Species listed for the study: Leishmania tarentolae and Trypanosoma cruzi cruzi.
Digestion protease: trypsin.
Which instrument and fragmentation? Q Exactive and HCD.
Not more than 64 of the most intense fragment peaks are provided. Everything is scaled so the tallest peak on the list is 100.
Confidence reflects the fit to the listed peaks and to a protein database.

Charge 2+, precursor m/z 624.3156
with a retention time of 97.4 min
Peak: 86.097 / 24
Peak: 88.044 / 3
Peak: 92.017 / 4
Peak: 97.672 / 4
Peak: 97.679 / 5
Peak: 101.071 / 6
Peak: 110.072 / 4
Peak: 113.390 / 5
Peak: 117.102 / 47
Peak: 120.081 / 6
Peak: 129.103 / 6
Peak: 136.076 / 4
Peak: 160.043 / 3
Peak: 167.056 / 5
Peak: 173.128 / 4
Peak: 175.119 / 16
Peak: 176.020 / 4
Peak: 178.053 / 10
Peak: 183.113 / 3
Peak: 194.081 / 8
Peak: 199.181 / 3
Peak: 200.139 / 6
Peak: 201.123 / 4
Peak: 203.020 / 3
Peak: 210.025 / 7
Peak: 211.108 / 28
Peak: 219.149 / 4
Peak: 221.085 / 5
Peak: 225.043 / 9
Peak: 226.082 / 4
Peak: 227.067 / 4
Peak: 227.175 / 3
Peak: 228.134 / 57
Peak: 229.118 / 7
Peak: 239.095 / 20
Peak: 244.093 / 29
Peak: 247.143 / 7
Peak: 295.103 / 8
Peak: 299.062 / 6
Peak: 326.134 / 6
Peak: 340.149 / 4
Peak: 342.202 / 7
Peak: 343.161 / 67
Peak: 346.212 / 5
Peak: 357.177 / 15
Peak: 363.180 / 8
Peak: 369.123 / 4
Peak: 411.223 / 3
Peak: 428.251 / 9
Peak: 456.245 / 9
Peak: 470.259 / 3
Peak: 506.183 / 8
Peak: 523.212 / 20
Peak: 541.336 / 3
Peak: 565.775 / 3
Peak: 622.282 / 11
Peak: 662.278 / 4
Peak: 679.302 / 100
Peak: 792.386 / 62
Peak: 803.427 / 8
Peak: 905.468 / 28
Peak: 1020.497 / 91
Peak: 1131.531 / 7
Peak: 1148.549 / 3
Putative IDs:
1. VQDLLGVC(cam)GMR [99%]
PTMs: carbamidomethylation on C8
Chemical formula: C51H90N16O16S2
Precursor error: +0.3 ppm
Intensity explained: 74%
Backbone bonds with an ion: 9 of 10
Source protein: Uncharacterized protein (LtaPh_2316300, A0A640KGG8)
Residues: 615-625
Organism: Leishmania tarentolae
Neutral mass: 1246.617 Da
Order not shown by the fragments: G9-M10
Peak identities: y6 679.30, y9 1020.50, b3 343.16, y7 792.39, b2 228.13, int QD 244.09, y8 905.47, b2-NH3 211.11, imm L/I 86.10, y4 523.21, y1 175.12, int QDL 357.18, y5 622.28, b4 456.25, a4 428.25, y3 363.18, y4-NH3 506.18, int DL 229.12, int DLL 342.20, y10-NH3 1131.53, b3-NH3 326.13, a2 200.14, imm Q 101.07, y6-NH3 662.28, int DL-CO 201.12, int QDLL 470.26, y10 1148.55, int LL-CO 199.18, int LL 227.18, y10-H2O 2+ 565.78